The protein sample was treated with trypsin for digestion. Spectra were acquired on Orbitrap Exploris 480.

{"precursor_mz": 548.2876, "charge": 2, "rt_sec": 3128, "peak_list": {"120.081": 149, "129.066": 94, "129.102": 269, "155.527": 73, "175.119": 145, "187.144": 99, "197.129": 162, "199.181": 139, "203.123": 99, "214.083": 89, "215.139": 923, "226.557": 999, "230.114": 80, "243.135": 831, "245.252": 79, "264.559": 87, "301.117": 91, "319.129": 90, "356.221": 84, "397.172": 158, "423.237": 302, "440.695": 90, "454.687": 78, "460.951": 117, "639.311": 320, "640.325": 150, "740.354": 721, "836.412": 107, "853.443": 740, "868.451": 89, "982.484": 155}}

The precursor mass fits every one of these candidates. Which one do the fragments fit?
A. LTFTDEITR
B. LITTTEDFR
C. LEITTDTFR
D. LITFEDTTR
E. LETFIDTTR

Choose C, LEITTDTFR. How many b and y ions match? 3 for A, 2 for B, 8 for C, 2 for D and 4 for E.

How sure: 99%
Ion assignments: 120.08 is F immonium; 175.12 is y1; 215.14 is a2; 243.14 is b2; 356.22 is b3; 423.24 is y3; 639.31 is y5; 740.35 is y6; 836.41 is y7-NH3; 853.44 is y7; 982.48 is y8